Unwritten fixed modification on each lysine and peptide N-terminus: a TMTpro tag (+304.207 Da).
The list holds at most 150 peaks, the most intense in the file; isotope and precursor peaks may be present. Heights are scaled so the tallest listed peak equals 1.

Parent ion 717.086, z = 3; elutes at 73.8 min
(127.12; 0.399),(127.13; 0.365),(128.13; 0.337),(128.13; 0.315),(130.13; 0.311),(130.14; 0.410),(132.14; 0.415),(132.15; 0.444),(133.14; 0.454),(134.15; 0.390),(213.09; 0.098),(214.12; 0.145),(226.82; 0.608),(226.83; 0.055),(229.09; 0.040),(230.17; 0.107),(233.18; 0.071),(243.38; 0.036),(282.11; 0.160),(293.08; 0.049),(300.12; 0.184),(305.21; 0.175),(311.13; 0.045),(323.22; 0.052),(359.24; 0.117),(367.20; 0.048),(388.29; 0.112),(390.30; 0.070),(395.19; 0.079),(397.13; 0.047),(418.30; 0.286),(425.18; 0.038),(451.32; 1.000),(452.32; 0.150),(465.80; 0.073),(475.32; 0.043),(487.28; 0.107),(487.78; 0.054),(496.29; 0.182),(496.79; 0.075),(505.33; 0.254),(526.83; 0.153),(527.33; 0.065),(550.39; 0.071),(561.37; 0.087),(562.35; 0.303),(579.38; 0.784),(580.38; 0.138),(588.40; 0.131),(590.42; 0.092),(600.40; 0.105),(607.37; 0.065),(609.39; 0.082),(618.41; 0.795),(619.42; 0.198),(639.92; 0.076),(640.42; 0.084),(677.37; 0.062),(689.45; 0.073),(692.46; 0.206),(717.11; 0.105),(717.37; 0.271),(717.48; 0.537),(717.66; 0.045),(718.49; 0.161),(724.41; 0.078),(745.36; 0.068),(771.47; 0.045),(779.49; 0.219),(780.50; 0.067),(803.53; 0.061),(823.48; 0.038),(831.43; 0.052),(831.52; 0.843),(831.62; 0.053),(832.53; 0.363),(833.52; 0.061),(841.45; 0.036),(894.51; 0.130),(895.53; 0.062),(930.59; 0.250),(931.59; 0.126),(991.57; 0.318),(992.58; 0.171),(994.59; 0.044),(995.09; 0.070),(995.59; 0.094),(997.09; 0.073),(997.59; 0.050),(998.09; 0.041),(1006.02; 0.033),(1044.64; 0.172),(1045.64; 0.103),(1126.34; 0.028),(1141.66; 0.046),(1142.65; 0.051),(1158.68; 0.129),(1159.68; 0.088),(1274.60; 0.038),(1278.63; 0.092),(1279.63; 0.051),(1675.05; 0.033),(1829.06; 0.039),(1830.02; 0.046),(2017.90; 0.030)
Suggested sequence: LSLVNVNNPDSLQK
Reliability: very high, 99%
Chemical formula: C82[13C]14H163N21[15N]4O29 | Theoretical neutral mass: 2148.2400 Da | Cleavages seen: 12 of 13 | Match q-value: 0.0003 | From protein: Flagellar basal-body rod protein FlgF (B9G79_15720, A0A1Z3NBV5) | Taxon: Bdellovibrio bacteriovorus | Observed mass: 2148.236 Da
Ion assignments:
* 451.32 = y1 +K
* 579.38 = y2 +Q
* 692.46 = y3 +L
* 779.49 = y4 +S
* 894.51 = y5 +D
* 991.57 = y6 +P
* 496.29 = y6++
* 418.30 = b1 +L
* 505.33 = b2 +S
* 618.41 = b3 +L
* 831.52 = b5 +VN
* 930.59 = b6 +V
* 1044.64 = b7 +N
* 1158.68 = b8 +N
* 561.37 = y2-H2O
* 562.35 = y2-NH3
* 487.28 = y6-H2O++
* 600.40 = b3-H2O
* 1141.66 = b8-NH3
* 390.30 = a1
* 590.42 = a3
* 803.53 = a5
* 213.09 = int(PD)
* 214.12 = int(VN)
* 229.09 = int(NN)
* 282.11 = int(PDS-H2O)
* 300.12 = int(PDS)
* 305.21 = intact tag
* 127.12 = tag reporter
* 127.13 = tag reporter
* 128.13 = tag reporter
* 128.13 = tag reporter
* 130.13 = tag reporter
* 130.14 = tag reporter
* 132.14 = tag reporter
* 132.15 = tag reporter
* 133.14 = tag reporter
* 134.15 = tag reporter
* 452.32 = y1 13C
* 487.78 = y6-H2O++ 13C
* 496.79 = y6++ 13C
* 580.38 = y2 13C
* 619.42 = b3 13C
* 780.50 = y4 13C
* 832.53 = b5 13C
* 833.52 = b5 13C2
* 931.59 = b6 13C
* 992.58 = y6 13C
* 1045.64 = b7 13C
* 1159.68 = b8 13C

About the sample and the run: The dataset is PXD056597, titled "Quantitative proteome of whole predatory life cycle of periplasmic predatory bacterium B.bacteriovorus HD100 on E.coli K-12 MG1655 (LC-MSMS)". The sample originates from Bdellovibrio bacteriovorus HD100. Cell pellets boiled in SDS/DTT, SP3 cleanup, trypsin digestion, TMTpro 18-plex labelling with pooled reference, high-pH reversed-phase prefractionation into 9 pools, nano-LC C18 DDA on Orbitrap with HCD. Experimental condition: strain: HD100 and K-12 MG1655; material: cell pellet; genotype: wild type; medium: Ca/HEPES buffer. Cleavage enzyme: trypsin. Acquired on Orbitrap Fusion Lumos.